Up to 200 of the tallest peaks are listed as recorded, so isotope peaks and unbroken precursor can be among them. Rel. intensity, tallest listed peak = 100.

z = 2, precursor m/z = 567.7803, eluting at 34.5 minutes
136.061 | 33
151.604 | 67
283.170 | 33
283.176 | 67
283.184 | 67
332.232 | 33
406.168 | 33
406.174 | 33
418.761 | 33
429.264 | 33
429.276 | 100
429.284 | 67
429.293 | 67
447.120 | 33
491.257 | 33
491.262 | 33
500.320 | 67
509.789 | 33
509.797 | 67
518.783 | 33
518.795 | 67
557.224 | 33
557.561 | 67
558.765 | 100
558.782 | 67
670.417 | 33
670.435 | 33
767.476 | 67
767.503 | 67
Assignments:
mz,ion
283.176,internal PGK
332.232,y3
418.761,y9-H3PO4^2
429.284,y4
447.120,b4-H2O
500.320,y5
518.795,p-H3PO4^2
558.782,p-H2O^2
670.417,y7
767.476,y8
Suggested sequence: EAS[Phospho]PGLAPGKK
Match confidence: 99%
PTMs: phosphorylation on S3
Formula: C46H80N13O18P
Precursor mass error: -1.9 ppm
Protein: DEAD-box ATP-dependent RNA helicase 21 (CHLRE_13g592150v5, A0A2K3D159)
Observed mass: 1133.546 Da
Order not shown by the fragments: E1-S3, G5-L6, G9-K11

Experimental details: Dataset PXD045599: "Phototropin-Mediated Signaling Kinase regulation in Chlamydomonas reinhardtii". The sample analysed here came from Chlamydomonas reinhardtii. Peptides were generated by digestion with trypsin. Instrument for these spectra: TripleTOF 5600.